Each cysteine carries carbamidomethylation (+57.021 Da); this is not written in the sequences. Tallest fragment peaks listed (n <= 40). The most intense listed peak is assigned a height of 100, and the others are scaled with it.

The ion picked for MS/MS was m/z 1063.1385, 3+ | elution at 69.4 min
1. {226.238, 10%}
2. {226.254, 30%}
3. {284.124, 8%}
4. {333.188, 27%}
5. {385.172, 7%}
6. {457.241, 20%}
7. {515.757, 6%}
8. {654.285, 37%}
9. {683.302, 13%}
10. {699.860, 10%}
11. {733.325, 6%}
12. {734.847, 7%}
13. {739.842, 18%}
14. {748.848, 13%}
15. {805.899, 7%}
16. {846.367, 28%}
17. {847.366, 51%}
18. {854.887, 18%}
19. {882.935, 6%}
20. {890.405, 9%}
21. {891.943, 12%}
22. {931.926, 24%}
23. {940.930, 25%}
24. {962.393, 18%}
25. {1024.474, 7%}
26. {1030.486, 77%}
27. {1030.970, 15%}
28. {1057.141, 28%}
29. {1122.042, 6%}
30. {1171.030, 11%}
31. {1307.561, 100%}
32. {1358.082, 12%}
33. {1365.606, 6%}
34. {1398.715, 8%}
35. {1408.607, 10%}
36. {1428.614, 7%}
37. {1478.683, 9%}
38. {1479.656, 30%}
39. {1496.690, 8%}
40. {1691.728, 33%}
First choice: KVNDQYGRS[Phospho]PASLPDATPFTDGGGGGGGDTGR
Certainty: high
PTMs: phosphorylation on S9
Theoretical neutral mass: 3186.4004 Da
Error: -2.1 ppm
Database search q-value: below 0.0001
Source protein: AMP deaminase (AMPD, O80452)
Location: 65-96
Species: Arabidopsis thaliana
Precursor neutral mass: 3186.394 Da
Identified fragments: 333.188 y3, 733.325 y9, 847.366 y11, 962.393 y12, 1307.561 y15, 654.285 y15²⁺, 1408.607 y16, 1479.656 y17, 1691.728 y19, 846.367 y19²⁺, 457.241 b4, 1496.690 b13, 748.848 b13²⁺, 854.887 b15²⁺, 890.405 b16²⁺, 940.930 b17²⁺, 1171.030 b21²⁺, 515.757 b9-H3PO4²⁺, 1365.606 b12-H2O, 683.302 b12-H2O²⁺, 1398.715 b13-H3PO4, 1478.683 b13-H2O, 699.860 b13-H3PO4²⁺, 739.842 b13-H2O²⁺, 805.899 b15-H3PO4²⁺, 891.943 b17-H3PO4²⁺, 931.926 b17-H2O²⁺, 1122.042 b21-H3PO4²⁺, 1057.141 precursor-H2O³⁺, 284.124 internal-PDA, 385.172 internal-PDAT

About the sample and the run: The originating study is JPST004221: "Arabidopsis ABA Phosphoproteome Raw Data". Sample: Arabidopsis thaliana. Sample conditions: strain: Col-0; genotype: wild type; material: root; treatment: abscisic acid (ABA); dose: 50 µM; time: 0 min; extract: phosphopeptide enrichment (HAMMOC). Proteins were cut into peptides with trypsin. Acquired on Q Exactive with HCD.